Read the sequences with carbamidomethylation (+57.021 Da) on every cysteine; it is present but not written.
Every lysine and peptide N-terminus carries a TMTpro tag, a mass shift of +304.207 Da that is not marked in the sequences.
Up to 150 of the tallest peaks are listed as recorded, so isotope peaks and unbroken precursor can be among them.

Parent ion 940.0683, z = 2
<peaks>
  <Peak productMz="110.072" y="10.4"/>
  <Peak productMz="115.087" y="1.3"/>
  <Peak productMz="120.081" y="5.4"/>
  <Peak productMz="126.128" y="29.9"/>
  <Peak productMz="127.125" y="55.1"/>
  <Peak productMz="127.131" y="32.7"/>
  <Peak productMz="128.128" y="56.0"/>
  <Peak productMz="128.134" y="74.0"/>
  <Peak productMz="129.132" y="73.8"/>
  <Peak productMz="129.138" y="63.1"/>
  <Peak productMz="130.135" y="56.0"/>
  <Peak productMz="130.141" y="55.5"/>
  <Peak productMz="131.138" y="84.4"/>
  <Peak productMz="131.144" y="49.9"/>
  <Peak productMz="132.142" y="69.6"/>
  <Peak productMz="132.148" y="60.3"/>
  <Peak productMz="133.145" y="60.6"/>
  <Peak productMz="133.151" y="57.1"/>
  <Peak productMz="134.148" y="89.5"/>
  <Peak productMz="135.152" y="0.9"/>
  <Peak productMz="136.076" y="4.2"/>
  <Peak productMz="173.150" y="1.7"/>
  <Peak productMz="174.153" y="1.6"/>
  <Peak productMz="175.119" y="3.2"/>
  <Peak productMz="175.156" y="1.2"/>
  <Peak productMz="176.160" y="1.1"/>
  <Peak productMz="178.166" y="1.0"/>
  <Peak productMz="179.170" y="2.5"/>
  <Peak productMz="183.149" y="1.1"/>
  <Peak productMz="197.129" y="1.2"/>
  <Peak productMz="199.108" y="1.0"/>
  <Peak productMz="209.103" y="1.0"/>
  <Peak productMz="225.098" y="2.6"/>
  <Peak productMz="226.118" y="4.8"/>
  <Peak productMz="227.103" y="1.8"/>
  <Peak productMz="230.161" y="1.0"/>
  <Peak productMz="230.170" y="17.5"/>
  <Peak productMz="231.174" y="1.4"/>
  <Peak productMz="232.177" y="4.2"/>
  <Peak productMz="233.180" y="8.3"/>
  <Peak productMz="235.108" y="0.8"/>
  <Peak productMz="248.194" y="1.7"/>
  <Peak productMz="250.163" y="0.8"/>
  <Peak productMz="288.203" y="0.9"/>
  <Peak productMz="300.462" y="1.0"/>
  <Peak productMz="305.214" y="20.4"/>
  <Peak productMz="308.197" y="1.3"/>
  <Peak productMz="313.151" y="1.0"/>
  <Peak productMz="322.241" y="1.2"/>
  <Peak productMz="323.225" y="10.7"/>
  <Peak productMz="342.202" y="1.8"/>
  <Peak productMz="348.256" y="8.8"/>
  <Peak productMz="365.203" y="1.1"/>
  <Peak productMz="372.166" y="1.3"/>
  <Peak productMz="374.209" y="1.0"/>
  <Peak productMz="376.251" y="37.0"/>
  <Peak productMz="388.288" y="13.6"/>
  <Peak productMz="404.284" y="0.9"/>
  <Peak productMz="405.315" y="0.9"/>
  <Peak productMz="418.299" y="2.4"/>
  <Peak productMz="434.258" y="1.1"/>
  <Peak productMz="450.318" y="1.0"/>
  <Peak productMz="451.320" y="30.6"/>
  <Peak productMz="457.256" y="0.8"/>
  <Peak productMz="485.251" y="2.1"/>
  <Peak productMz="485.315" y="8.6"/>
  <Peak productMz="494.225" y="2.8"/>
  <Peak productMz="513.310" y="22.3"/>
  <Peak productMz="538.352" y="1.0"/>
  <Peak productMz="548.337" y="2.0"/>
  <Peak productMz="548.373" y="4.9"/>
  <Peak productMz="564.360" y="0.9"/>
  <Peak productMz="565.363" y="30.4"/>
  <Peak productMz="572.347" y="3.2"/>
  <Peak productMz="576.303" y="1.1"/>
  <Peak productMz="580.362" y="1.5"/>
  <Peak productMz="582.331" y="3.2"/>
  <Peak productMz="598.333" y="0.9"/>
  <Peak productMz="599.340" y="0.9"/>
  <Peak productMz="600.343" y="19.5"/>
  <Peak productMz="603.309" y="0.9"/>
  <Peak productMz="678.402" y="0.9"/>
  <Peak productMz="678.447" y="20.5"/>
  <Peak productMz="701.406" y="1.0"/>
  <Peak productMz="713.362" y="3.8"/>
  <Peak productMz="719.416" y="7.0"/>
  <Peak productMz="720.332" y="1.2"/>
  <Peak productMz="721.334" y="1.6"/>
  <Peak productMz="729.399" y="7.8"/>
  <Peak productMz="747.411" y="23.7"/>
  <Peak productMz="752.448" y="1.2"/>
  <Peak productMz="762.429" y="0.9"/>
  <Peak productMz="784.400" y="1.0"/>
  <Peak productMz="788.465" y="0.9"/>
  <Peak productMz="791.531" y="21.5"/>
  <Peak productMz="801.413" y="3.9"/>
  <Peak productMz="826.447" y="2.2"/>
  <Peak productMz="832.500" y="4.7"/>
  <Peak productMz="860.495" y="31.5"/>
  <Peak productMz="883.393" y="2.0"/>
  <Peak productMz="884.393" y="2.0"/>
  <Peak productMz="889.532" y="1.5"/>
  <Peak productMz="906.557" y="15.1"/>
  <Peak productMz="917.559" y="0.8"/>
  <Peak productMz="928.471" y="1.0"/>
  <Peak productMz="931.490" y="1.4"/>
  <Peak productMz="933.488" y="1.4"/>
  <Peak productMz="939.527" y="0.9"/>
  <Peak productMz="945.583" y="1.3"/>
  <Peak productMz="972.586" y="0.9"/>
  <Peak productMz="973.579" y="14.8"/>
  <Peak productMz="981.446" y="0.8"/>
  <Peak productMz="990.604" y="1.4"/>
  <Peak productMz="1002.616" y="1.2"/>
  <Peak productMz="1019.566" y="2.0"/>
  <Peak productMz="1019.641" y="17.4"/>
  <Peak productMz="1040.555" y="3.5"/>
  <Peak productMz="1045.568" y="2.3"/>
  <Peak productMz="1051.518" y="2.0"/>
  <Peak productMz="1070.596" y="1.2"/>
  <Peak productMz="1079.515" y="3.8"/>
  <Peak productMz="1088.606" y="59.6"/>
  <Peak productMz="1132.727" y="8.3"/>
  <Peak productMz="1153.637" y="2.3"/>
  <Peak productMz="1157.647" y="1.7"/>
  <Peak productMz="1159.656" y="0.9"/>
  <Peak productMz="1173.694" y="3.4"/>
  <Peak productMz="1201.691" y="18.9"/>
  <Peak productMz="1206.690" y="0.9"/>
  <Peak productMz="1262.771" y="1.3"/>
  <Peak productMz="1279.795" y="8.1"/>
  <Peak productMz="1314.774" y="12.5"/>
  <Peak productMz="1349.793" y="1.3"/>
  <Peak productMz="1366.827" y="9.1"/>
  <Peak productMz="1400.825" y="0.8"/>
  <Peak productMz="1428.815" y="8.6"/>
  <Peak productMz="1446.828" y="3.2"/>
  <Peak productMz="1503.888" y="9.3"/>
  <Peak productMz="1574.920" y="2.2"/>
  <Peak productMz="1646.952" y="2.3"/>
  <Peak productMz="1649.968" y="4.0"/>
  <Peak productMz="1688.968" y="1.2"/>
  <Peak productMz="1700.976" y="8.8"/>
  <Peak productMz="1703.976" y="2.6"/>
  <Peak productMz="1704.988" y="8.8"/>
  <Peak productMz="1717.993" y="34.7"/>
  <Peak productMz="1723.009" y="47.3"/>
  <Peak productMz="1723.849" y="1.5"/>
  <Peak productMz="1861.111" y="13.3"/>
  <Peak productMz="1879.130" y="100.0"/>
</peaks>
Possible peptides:
- AHSFILDIINK	very strong
Theoretical neutral mass: 1878.1224 Da | Intensity explained: 84% | Cleavages seen: 10 of 10 | Measured neutral mass: 1878.122 Da | Stretches of unproven order: none
Assigned peaks:
y1 +K: 451.320
y2 +N: 565.363
y3 +I: 678.447
y4 +I: 791.531
y5 +D: 906.557
y6 +L: 1019.641
y7 +I: 1132.727
y8 +F: 1279.795
y9 +S: 1366.827
y10 +H: 1503.888
y10^2: 752.448
b1 +A: 376.251
b2 +H: 513.310
b3 +S: 600.343
b4 +F: 747.411
b5 +I: 860.495
b6 +L: 973.579
b7 +D: 1088.606
b8 +I: 1201.691
b9 +I: 1314.774
b10 +N: 1428.815
y2-NH3: 548.337
y5-NH3: 889.532
y6-NH3: 1002.616
y8-NH3: 1262.771
y9-NH3: 1349.793
b3-H2O: 582.331
b4-H2O: 729.399
b7-H2O: 1070.596
a1: 348.256
a2: 485.315
a3: 572.347
a4: 719.416
a5: 832.500
a6: 945.583
a8: 1173.694
a10: 1400.825
precursor: 1879.130
internal HS: 225.098
internal SF: 235.108
internal ILD: 342.202
internal HSF: 372.166
internal HSFI: 485.251
H immonium: 110.072
F immonium: 120.081
whole tag: 305.214
reporter: 126.128
reporter: 127.125
reporter: 127.131
reporter: 128.128
reporter: 128.134
reporter: 129.132
reporter: 129.138
reporter: 130.135
reporter: 130.141
reporter: 131.138
reporter: 131.144
reporter: 132.142
reporter: 132.148
reporter: 133.145
reporter: 133.151
reporter: 134.148
reporter: 135.152

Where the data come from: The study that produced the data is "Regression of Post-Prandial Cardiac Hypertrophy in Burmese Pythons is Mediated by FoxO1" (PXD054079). Organism of origin: Python bivittatus. Sample details: material: heart ventricle tissue; mixed: pooled feeding timepoints (TMT multiplex). Proteolytic enzyme: trypsin. Instrument used: Q Exactive HF-X. Note that fragments of known charge are reported as if singly charged.